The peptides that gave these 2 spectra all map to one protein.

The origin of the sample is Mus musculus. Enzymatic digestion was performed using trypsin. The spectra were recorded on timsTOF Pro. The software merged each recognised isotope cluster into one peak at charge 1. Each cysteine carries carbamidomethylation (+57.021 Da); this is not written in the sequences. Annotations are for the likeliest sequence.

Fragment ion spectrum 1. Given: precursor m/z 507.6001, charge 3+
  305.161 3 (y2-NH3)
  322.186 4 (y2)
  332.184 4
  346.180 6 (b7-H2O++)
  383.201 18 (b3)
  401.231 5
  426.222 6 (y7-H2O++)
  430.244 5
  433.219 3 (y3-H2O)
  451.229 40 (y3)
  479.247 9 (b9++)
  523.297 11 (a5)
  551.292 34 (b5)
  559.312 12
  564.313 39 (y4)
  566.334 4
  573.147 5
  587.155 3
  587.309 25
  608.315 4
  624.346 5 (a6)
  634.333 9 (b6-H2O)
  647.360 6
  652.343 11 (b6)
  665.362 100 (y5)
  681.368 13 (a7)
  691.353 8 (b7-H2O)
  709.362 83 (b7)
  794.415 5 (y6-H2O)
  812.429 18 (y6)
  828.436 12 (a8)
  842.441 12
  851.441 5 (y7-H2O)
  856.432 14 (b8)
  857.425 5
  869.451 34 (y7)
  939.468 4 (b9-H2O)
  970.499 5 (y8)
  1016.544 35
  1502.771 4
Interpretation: RPEPATGFTLEFR (prob. 0.99)

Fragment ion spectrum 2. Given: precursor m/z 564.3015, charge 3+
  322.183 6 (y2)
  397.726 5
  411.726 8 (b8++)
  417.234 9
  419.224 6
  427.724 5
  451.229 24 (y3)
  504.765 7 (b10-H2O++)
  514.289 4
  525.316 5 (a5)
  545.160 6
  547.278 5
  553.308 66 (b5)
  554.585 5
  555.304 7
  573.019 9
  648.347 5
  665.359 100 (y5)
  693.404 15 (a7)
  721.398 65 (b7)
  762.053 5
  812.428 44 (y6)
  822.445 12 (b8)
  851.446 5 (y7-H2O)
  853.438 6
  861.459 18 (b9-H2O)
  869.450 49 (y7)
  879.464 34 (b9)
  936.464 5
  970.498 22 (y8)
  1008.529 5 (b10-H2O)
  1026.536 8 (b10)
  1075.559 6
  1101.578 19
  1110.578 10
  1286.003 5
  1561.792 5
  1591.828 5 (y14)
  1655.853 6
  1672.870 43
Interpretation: VARPEPATGFTLEFR (prob. 0.99)

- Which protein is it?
  Fascin (Fscn1, Q61553).

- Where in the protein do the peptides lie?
  VARPEPATGFTLEFR (203-217), RPEPATGFTLEFR (205-217).

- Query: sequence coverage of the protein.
  3% of the sequence (15 out of 493 residues).